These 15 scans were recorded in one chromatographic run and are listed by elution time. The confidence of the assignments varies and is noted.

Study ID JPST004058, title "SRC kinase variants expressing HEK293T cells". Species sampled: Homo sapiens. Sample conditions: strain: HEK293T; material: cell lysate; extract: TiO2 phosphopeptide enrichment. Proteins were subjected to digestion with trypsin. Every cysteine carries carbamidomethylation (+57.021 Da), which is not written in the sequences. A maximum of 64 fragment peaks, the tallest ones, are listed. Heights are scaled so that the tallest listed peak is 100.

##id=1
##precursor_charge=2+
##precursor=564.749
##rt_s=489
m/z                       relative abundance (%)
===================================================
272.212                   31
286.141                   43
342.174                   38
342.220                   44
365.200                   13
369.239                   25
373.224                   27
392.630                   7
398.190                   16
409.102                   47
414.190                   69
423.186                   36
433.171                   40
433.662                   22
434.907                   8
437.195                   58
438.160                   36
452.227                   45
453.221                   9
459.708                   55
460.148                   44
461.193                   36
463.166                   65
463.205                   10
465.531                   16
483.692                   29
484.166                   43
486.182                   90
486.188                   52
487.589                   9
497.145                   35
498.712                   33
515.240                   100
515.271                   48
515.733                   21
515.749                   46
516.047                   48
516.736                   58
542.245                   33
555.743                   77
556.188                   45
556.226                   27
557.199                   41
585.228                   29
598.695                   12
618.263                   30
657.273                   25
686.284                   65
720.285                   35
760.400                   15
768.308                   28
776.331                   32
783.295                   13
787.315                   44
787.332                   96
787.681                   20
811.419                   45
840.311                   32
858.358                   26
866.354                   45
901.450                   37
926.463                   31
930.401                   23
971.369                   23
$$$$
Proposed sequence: GAAAATSSKTPS[+79.9663]
Probability: 45%
Competing matches: GAAAATSSKT[+79.9663]PS (confidence 25%); GAAAATS[+79.9663]SKTPS (confidence 10%); GAAAATSS[+79.9663]KTPS (confidence 10%)
These differ only in where the modification sits.
Species: Homo sapiens; Measured neutral mass: 1127.483 Da
Ion assignments (best match): {"y3-H3PO4": 286.141, "b5": 342.174, "precursor-H2O²⁺": 555.743, "y6": 686.284, "y7": 787.315, "y8": 858.358, "b11-NH3": 926.463}

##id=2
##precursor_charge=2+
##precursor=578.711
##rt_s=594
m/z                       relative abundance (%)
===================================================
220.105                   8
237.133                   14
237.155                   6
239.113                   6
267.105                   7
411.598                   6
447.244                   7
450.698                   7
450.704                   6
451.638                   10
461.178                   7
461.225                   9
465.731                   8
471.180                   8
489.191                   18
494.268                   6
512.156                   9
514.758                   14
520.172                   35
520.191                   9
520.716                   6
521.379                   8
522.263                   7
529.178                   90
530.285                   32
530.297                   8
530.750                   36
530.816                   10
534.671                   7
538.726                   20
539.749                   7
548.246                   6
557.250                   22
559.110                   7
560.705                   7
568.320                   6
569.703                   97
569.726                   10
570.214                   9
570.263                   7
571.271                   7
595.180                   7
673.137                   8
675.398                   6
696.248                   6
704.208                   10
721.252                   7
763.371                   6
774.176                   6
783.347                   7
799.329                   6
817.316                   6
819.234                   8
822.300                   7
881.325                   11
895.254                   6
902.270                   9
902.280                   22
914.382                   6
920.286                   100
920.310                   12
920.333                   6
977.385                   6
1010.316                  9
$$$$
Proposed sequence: VHTDY[+79.9663]Y[+79.9663]AK
Probability: 99%
Competing matches: none in contention
Theoretical neutral mass: 1155.4039 Da; Bond coverage: 6 of 7; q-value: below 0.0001; Species: Homo sapiens; Measured neutral mass: 1155.407 Da; Order not shown by the fragments: Y6-A7
Ion assignments: {"b2": 237.133, "int(HT)": 239.113, "y6-H2O²⁺": 451.638, "y3": 461.178, "y7-H2O²⁺": 520.172, "y7²⁺": 529.178, "precursor-H2O²⁺": 569.703, "b5": 696.248, "y4": 704.208, "y5": 819.234, "y6-H2O": 902.270, "y6": 920.286, "b7": 1010.316}

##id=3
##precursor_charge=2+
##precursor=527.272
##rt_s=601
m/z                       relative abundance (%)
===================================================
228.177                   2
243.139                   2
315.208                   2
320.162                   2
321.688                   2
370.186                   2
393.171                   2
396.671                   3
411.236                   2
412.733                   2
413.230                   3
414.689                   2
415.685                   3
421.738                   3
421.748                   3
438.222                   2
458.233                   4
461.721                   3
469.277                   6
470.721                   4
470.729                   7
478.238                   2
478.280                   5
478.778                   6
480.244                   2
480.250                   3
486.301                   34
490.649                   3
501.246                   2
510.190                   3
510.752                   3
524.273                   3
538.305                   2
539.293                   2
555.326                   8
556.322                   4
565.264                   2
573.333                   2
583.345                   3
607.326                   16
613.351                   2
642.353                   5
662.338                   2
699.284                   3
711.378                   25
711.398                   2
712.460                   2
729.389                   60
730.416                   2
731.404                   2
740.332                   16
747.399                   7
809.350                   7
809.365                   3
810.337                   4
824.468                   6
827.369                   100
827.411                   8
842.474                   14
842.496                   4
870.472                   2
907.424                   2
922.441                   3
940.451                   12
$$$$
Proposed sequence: IISSS[+79.9663]PNKK
Probability: 65%
Competing matches: IISS[+79.9663]SPNKK (confidence 35%)
These differ only in where the modification sits.
Species: Homo sapiens; Measured neutral mass: 1052.529 Da
Ion assignments (best match): {"y6-H3PO4²⁺": 321.688, "y8-H3PO4²⁺": 421.738, "y8-H2O²⁺": 461.721, "y4-NH3": 469.277, "y8²⁺": 470.729, "precursor-H3PO4²⁺": 478.280, "y4": 486.301, "y5-H3PO4": 555.326, "y6-H3PO4": 642.353, "y7-H3PO4": 729.389, "y6": 740.332, "y7-H2O": 809.350, "y7-NH3": 810.337, "y7": 827.369, "y8-H3PO4": 842.474, "b8": 907.424, "y8-H2O": 922.441, "y8": 940.451}

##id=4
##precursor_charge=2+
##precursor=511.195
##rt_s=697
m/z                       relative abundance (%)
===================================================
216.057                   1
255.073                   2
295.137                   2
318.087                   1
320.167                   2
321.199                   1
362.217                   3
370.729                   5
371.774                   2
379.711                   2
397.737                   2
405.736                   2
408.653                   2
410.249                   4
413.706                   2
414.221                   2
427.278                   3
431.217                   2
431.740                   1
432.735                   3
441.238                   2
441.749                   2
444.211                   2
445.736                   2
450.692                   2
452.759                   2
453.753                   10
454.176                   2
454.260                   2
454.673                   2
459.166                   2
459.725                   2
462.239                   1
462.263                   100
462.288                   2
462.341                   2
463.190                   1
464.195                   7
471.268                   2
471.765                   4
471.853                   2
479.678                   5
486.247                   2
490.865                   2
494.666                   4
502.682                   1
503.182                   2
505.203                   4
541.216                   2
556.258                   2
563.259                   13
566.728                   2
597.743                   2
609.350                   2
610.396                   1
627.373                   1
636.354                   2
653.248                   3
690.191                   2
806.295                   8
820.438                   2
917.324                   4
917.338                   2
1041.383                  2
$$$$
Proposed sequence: NTY[+79.9663]VCER
Probability: 90%
Competing matches: none in contention
Theoretical neutral mass: 1020.3736 Da; Bond coverage: 4 of 6; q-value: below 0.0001; Species: Homo sapiens; Measured neutral mass: 1020.375 Da; Order not shown by the fragments: C5-R7
Ion assignments: {"y6²⁺": 454.176, "y3": 464.195, "precursor-NH3²⁺": 502.682, "precursor-NH3²⁺ iso1": 503.182, "y4": 563.259, "y5": 806.295}

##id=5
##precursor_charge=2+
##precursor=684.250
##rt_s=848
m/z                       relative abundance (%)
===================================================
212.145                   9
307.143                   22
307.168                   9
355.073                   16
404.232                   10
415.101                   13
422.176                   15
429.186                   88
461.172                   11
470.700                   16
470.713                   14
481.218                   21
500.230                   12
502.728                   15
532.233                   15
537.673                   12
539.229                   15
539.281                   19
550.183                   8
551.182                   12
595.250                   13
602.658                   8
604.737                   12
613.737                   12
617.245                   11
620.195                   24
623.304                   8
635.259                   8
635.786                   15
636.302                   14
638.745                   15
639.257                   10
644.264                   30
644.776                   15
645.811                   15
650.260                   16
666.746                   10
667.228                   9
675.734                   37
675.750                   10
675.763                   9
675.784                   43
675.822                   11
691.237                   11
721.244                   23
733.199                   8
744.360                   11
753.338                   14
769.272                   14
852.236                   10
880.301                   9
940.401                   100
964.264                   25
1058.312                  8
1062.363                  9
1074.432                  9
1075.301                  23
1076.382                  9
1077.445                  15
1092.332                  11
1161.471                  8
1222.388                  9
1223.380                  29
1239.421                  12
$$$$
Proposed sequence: KFQY[+79.9663]GNY[+79.9663]CK
Probability: 99%
Competing matches: none in contention
Theoretical neutral mass: 1366.4818 Da; Bond coverage: 6 of 8; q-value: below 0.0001; Species: Homo sapiens; Measured neutral mass: 1366.485 Da; Order not shown by the fragments: G5-N6, C8-K9
Ion assignments: {"y2": 307.143, "b3": 404.232, "y3": 550.183, "y8²⁺": 620.195, "precursor-H3PO4²⁺": 635.259, "precursor-NH3²⁺": 675.734, "y5": 721.244, "y6": 964.264, "y7-NH3": 1075.301, "y7": 1092.332, "y8-NH3": 1222.388, "y8": 1239.421}

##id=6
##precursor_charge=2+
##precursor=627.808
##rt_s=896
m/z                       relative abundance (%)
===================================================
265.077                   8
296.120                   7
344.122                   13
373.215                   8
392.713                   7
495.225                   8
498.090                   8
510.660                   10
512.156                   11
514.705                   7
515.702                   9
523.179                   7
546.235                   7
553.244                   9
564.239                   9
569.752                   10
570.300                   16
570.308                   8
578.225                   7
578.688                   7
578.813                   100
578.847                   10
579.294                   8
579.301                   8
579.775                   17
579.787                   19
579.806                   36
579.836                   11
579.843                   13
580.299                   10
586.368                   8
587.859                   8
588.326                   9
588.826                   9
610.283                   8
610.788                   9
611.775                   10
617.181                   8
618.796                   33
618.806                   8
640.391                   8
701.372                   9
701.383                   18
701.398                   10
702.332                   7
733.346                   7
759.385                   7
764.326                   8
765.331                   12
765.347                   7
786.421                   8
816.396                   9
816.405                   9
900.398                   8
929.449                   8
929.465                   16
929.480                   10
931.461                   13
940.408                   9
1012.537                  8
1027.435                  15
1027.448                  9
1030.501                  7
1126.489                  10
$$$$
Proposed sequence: KVSGTLDT[+79.9663]PEK
Probability: 90%
Competing matches: none in contention
Theoretical neutral mass: 1253.5904 Da; Bond coverage: 5 of 10; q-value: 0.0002; Species: Homo sapiens; Measured neutral mass: 1253.601 Da; Order not shown by the fragments: G4-D7, P9-K11
Ion assignments: {"y3": 373.215, "b8-H3PO4²⁺": 392.713, "b10-NH3²⁺": 546.235, "precursor-H3PO4²⁺": 578.813, "precursor-H2O²⁺": 618.796, "b7": 701.383, "y6-H2O": 764.326, "y9-H3PO4": 929.465, "y8": 940.408, "y9": 1027.435, "y10": 1126.489}

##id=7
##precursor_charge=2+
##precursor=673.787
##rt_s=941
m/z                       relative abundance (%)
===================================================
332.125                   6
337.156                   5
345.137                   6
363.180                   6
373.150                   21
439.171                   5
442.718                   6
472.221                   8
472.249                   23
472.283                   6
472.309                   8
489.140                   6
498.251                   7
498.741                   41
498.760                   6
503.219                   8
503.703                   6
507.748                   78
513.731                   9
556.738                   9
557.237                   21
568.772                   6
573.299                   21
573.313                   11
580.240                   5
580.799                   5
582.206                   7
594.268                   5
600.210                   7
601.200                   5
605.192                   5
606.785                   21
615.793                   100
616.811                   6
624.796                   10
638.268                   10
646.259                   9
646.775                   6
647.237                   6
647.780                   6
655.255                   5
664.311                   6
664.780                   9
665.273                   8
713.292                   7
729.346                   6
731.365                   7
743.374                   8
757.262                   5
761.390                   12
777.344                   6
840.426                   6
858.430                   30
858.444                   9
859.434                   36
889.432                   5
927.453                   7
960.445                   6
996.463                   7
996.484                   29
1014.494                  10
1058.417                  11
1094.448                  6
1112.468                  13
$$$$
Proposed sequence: AYSS[+79.9663]PSTTPEAR
Probability: 95%
Competing matches: AYS[+79.9663]SPSTTPEAR (confidence 5%)
These differ only in where the modification sits.
Theoretical neutral mass: 1345.5551 Da; Bond coverage: 6 of 11; Species: Homo sapiens; Measured neutral mass: 1345.559 Da; Order not shown by the fragments: S3-S4, S6-T7, P9-R12
Ion assignments (best match): {"y4": 472.249, "b4": 489.140, "y10-H3PO4²⁺": 507.748, "y10²⁺": 556.738, "y5": 573.299, "precursor-H3PO4²⁺": 624.796, "y11²⁺": 638.268, "precursor-H2O²⁺": 664.780, "precursor-NH3²⁺": 665.273, "y7-H2O": 743.374, "y7": 761.390, "b8-H3PO4": 777.344, "y8-H2O": 840.426, "y8": 858.430, "y9-H3PO4": 927.453, "y10-H3PO4": 1014.494, "y10-H2O": 1094.448, "y10": 1112.468}

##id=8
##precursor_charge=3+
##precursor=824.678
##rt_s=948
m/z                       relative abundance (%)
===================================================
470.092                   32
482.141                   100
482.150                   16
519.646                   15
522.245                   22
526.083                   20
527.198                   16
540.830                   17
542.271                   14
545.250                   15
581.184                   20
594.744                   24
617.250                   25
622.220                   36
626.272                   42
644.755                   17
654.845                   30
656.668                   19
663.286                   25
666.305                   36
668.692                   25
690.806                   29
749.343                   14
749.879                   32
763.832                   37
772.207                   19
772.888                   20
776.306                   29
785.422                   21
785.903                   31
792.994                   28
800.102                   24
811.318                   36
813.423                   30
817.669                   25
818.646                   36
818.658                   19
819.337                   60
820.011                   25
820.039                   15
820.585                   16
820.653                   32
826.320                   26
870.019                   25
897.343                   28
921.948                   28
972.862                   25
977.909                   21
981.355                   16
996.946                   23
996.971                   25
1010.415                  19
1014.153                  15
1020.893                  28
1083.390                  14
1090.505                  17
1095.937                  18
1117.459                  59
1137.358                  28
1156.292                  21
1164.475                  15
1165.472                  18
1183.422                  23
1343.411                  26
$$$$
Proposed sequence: THY[+79.9663]PAQQGEYQTHQPVY[+79.9663]HK
Probability: 75%
Competing matches: THY[+79.9663]PAQQGEY[+79.9663]QTHQPVYHK (confidence 10%)
These differ only in where the modification sits.
Species: Homo sapiens; Measured neutral mass: 2471.012 Da
Ion assignments (best match): {"b3": 482.141, "y3": 527.198, "y8²⁺": 545.250, "y4": 626.272, "y10²⁺": 690.806, "b13²⁺": 811.318, "precursor-H2O³⁺": 818.658, "y17²⁺": 1117.459}

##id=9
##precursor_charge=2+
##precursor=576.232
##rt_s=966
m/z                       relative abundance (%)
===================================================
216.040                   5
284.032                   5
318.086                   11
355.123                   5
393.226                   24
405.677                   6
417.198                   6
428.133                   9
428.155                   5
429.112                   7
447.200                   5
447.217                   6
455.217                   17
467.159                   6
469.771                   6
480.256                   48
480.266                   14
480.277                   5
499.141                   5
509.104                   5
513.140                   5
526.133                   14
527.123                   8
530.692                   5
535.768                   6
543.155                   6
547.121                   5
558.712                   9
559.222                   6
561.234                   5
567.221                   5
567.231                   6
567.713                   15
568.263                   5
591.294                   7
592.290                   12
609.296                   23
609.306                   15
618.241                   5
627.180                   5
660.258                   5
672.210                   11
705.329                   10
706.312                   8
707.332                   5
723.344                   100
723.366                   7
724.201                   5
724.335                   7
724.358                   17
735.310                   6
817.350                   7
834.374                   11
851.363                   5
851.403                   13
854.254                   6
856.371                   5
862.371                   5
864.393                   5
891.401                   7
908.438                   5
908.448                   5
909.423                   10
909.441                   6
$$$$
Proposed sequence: Y[+79.9663]GQNESFAR
Probability: 99%
Competing matches: none in contention
Theoretical neutral mass: 1150.4445 Da; Bond coverage: 6 of 8; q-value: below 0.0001; Species: Homo sapiens; Measured neutral mass: 1150.449 Da; Order not shown by the fragments: F7-R9
Ion assignments: {"a1": 216.040, "y3": 393.226, "y7-H2O²⁺": 417.198, "b3": 429.112, "y4": 480.256, "b4-NH3": 526.133, "b4": 543.155, "precursor-H2O²⁺": 567.221, "precursor-NH3²⁺": 567.713, "y5-H2O": 591.294, "y5": 609.296, "b5": 672.210, "y6-H2O": 705.329, "y6-NH3": 706.312, "y6": 723.344, "y7-NH3": 834.374, "y7": 851.403, "y8-NH3": 891.401, "y8": 908.438}

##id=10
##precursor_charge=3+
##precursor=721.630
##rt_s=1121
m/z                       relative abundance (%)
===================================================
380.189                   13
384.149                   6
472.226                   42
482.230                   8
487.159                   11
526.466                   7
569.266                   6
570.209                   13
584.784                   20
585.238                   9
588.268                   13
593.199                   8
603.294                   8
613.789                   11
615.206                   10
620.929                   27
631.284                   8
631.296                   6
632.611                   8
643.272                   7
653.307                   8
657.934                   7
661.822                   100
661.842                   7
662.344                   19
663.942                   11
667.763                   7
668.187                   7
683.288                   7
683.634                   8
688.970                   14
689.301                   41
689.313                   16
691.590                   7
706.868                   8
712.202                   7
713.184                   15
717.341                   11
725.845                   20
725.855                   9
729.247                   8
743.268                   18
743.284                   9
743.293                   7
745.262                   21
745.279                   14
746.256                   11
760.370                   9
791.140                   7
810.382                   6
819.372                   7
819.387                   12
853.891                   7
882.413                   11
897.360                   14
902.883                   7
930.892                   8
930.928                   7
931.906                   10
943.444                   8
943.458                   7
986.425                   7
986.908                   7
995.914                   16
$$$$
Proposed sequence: [+42.0106]-MEGS[+79.9663]GEQPGPQPQHPGDHR
Probability: 90%
Competing matches: none in contention
Theoretical neutral mass: 2161.8637 Da; Bond coverage: 6 of 18; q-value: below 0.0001; Species: Homo sapiens; Measured neutral mass: 2161.868 Da; Order not shown by the fragments: G3-E6, P8-G9, P10-Q11, P12-R19
Ion assignments: {"y8²⁺": 472.226, "y10²⁺": 584.784, "b6-H3PO4": 615.206, "y17³⁺": 620.929, "y12-NH3²⁺": 653.307, "y12²⁺": 661.822, "y18³⁺": 663.942, "precursor-H3PO4³⁺": 688.970, "b6": 713.184, "y13-NH3²⁺": 717.341, "y13²⁺": 725.855, "b7-H3PO4": 743.268, "y15-NH3²⁺": 810.382, "y17²⁺": 930.892, "y8": 943.444, "y18-NH3²⁺": 986.908}

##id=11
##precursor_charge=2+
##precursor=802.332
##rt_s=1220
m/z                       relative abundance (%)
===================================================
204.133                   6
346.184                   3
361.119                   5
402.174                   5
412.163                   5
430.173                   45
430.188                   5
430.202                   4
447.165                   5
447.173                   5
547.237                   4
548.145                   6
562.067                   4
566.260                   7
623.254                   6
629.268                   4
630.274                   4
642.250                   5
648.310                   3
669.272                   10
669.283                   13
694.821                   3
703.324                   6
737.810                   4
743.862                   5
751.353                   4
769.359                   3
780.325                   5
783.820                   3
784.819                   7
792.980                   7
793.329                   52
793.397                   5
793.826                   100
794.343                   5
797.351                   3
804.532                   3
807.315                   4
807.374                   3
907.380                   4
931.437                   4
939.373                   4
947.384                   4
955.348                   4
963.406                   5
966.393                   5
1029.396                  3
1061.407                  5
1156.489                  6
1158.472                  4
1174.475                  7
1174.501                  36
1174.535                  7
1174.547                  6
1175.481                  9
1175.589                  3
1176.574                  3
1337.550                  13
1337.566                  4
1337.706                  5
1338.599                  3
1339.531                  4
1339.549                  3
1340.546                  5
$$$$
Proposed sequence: EHYPNGVCTVY[+79.9663]GK
Probability: 99%
Competing matches: none in contention
Theoretical neutral mass: 1602.6538 Da; Bond coverage: 7 of 12; Species: Homo sapiens; Measured neutral mass: 1602.649 Da; Order not shown by the fragments: P4-N5, G6-V7, C8-V10, G12-K13
Ion assignments: {"y2": 204.133, "a3": 402.174, "b3-H2O": 412.163, "b3": 430.173, "y3": 447.165, "b5-H2O": 623.254, "y5-H2O": 629.268, "y11²⁺": 669.283, "y12²⁺": 737.810, "a7": 769.359, "b7-NH3": 780.325, "precursor-H2O²⁺": 793.329, "precursor-NH3²⁺": 793.826, "b7": 797.351, "y6": 807.315, "b8-H2O": 939.373, "y8": 963.406, "y10-H2O": 1156.489, "y10": 1174.501, "y11": 1337.566}

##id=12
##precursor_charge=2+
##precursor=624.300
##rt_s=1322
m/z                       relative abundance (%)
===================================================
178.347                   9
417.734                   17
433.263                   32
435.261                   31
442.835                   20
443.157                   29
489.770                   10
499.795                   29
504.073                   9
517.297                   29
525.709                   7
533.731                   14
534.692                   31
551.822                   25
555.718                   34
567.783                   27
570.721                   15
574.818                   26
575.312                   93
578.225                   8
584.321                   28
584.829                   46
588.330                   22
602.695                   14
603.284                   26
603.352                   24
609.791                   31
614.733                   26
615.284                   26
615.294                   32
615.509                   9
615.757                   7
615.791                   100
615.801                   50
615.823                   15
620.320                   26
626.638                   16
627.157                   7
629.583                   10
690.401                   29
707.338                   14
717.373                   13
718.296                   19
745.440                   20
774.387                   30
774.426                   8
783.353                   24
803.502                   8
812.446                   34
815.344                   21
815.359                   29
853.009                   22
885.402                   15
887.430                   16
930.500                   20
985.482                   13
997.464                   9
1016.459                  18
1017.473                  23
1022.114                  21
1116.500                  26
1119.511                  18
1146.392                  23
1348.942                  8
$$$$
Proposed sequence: RLYPGS[+79.9663]VYGR
Probability: 55%
Competing matches: RLYPGSVY[+79.9663]GR (confidence 35%)
These differ only in where the modification sits.
Species: Homo sapiens; Measured neutral mass: 1246.585 Da
Ion assignments (best match): {"b3": 433.263, "precursor-H3PO4²⁺": 575.312, "precursor-H2O²⁺": 615.294, "precursor-NH3²⁺": 615.791, "y6-H3PO4": 620.320, "y7-H3PO4": 717.373, "y6": 718.296, "y7": 815.344, "b8": 1016.459}

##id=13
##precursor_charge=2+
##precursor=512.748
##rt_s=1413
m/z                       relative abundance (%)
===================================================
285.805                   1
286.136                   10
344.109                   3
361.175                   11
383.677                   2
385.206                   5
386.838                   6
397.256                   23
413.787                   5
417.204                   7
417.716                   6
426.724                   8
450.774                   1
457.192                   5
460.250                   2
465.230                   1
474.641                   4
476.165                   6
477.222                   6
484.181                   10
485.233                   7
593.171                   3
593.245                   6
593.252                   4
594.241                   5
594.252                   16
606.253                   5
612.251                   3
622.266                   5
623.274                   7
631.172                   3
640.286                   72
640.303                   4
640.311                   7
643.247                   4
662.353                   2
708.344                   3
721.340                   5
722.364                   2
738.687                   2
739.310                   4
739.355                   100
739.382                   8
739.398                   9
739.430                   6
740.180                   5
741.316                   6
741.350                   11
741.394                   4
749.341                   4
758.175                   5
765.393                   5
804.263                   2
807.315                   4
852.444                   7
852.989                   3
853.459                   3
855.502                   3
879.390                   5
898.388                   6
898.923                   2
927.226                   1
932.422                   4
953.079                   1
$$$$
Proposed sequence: GDIVY[+79.9663]IHK
Probability: 99%
Competing matches: none in contention
Theoretical neutral mass: 1023.4790 Da; Bond coverage: 5 of 7; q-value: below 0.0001; Species: Homo sapiens; Measured neutral mass: 1023.481 Da; Order not shown by the fragments: G1-D2, H7-K8
Ion assignments: {"b3": 286.136, "b4": 385.206, "y3": 397.256, "y6²⁺": 426.724, "int(VY[+79.9663]IH)": 593.245, "y4": 640.286, "y5": 739.355, "b6": 741.316, "y6": 852.444}

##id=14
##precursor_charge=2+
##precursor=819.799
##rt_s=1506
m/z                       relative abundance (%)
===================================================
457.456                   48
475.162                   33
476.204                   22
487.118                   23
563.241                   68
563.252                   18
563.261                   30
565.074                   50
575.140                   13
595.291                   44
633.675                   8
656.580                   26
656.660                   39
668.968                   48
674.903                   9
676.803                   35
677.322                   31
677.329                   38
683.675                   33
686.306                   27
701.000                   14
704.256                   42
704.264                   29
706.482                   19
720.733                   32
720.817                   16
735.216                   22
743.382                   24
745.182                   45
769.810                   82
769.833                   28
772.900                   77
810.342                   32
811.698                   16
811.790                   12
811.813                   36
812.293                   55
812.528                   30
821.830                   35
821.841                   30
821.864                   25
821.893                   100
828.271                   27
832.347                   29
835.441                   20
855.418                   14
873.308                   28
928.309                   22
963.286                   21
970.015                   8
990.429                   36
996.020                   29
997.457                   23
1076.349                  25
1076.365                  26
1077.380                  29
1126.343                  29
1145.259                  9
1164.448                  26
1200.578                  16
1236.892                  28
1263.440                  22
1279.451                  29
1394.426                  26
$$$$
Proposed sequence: CAQDY[+79.9663]NMLSDDAR
Probability: 90%
Competing matches: none in contention
Theoretical neutral mass: 1637.5851 Da; Bond coverage: 6 of 12; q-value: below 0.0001; Species: Homo sapiens; Measured neutral mass: 1637.583 Da; Order not shown by the fragments: C1-A2, Y5-M7, D10-R13
Ion assignments: {"b4": 475.162, "y4": 476.204, "y5": 563.241, "y11²⁺": 704.264, "b7": 963.286, "b8": 1076.365, "y9": 1164.448, "y10": 1279.451}

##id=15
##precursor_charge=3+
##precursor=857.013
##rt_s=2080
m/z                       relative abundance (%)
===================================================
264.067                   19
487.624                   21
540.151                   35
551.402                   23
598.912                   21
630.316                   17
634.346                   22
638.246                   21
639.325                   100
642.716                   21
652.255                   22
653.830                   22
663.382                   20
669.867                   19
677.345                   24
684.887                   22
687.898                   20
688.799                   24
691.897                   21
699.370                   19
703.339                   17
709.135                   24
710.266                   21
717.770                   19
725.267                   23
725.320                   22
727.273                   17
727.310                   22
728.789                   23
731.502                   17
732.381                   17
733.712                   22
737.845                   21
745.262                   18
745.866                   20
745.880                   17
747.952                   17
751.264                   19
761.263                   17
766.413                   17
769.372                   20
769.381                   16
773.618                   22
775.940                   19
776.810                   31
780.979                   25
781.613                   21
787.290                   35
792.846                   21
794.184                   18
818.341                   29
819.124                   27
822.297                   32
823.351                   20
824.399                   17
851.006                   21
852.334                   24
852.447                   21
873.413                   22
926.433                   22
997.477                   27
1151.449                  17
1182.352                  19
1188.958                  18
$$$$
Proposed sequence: TATCHS[+79.9663]SSS[+79.9663]PPIDAASAEPYGFR
Probability: 15%
Competing matches: TATCHSS[+79.9663]SS[+79.9663]PPIDAASAEPYGFR (confidence 10%); T[+79.9663]ATCHSSSS[+79.9663]PPIDAASAEPYGFR (confidence 10%); TATCHSSS[+79.9663]S[+79.9663]PPIDAASAEPYGFR (confidence 10%)
These differ only in where the modification sits.
Measured neutral mass: 2568.017 Da
Ion assignments (best match): {"b9²⁺": 540.151, "y5": 639.325, "b7-H3PO4": 727.273, "y14²⁺": 745.866, "b13²⁺": 751.264, "b15²⁺": 822.297, "precursor-H2O³⁺": 851.006, "b17-H3PO4²⁺": 852.334, "y8": 926.433, "y9": 997.477, "b22-H2O²⁺": 1188.958}